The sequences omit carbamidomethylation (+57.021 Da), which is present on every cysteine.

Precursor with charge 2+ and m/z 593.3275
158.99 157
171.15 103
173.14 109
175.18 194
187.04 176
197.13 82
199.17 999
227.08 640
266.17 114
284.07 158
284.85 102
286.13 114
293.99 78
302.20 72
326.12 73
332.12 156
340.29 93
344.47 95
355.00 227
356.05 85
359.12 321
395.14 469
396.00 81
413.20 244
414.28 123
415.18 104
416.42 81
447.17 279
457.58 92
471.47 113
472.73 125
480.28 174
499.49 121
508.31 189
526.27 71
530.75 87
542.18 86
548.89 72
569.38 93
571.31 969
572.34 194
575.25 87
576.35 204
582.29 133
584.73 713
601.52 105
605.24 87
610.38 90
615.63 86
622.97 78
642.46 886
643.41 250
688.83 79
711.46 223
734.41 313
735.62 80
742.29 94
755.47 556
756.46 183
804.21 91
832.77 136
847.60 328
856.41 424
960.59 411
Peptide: ESLTLAPDLAR
Certainty: 99%
Chemical formula: C51H88N14O18
Theoretical neutral mass: 1184.6401 Da
Intensity explained: 46%
Cleavages seen: 6 of 10
Residues whose order the peaks leave open: E1-L3, P7-D8, L9-A10
Labelled peaks: 175.18 y1, 359.12 y3, 571.31 y5, 286.13 y5++, 642.46 y6, 755.47 y7, 856.41 y8, 199.17 b2-H2O, 413.20 b4-H2O, 526.27 b5-H2O, 302.20 a3, 584.73 precursor-H2O++, 572.34 y5 isotope, 643.41 y6 isotope, 756.46 y7 isotope

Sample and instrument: The biological source of the sample is Methylorubrum extorquens PA1. Sample conditions: strain: PA1; material: bacterial cells; setting: in planta (Arabidopsis thaliana phyllosphere). enzyme=trypsin. MS2 spectra: HCD, acquired on Orbitrap Fusion. Fragment m/z values are accurate only to about 0.5.